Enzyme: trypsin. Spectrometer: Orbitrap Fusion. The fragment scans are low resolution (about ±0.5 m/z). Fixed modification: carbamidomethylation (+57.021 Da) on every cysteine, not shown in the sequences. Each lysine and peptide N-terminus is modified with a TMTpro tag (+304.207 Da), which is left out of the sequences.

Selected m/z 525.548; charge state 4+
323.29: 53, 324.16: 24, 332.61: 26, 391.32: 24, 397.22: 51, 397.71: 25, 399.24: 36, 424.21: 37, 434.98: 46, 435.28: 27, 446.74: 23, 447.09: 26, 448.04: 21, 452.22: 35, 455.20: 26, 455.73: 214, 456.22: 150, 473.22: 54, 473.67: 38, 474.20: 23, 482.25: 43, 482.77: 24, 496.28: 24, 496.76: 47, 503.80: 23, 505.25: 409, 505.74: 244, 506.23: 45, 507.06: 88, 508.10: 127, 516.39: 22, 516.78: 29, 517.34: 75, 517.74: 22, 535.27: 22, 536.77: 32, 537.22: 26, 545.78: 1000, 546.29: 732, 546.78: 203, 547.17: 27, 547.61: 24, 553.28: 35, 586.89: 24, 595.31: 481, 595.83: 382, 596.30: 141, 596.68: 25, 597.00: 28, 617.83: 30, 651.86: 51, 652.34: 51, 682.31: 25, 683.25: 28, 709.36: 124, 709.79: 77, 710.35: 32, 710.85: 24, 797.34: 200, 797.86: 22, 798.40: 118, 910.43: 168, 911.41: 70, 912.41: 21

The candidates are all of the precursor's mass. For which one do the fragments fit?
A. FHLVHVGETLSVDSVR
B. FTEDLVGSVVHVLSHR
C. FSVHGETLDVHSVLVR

Option B, FTEDLVGSVVHVLSHR. Per candidate, the matched b and y ions number 3 for A, 17 for B and 2 for C.

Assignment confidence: 99%
Annotated peaks:
399.24,y3
545.78,y10^2
595.31,y11^2
709.36,y13^2
452.22,b1
553.28,b2
682.31,b3
797.34,b4
910.43,b5
455.73,b5^2
505.25,b6^2
911.41,b5 iso1